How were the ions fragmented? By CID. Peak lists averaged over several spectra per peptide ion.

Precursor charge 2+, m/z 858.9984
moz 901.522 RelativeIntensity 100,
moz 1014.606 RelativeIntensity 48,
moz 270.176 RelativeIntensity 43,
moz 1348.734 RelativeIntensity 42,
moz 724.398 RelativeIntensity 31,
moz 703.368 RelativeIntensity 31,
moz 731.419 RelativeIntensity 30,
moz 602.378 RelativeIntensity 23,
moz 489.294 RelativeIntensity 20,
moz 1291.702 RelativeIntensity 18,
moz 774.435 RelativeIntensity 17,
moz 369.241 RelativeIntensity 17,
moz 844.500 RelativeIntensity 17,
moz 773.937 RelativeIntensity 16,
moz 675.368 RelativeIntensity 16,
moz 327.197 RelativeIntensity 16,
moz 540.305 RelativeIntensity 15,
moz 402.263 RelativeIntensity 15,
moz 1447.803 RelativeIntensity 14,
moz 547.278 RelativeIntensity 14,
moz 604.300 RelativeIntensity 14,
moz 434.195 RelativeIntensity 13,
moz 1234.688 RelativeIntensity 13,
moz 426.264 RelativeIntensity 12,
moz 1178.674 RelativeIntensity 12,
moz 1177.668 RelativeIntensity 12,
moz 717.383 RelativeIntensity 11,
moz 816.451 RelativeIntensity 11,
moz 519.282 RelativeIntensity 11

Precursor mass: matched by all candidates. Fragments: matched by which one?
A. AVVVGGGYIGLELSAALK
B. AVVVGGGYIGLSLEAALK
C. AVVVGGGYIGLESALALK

Option A: AVVVGGGYIGLELSAALK. The matched b and y ions number 20 for A, 18 for B and 18 for C.

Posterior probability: 0.99
Explained peaks: 402.263 y4 | 489.294 y5 | 602.378 y6 | 731.419 y7 | 844.500 y8 | 901.522 y9 | 1014.606 y10 | 1177.668 y11 | 1234.688 y12 | 1291.702 y13 | 1348.734 y14 | 1447.803 y15 | 724.398 y15++ | 773.937 y16++ | 270.176 b3 | 369.241 b4 | 426.264 b5 | 540.305 b7 | 703.368 b8 | 816.451 b9 | 675.368 a8 | 774.435 y16++ 13C | 1178.674 y11 13C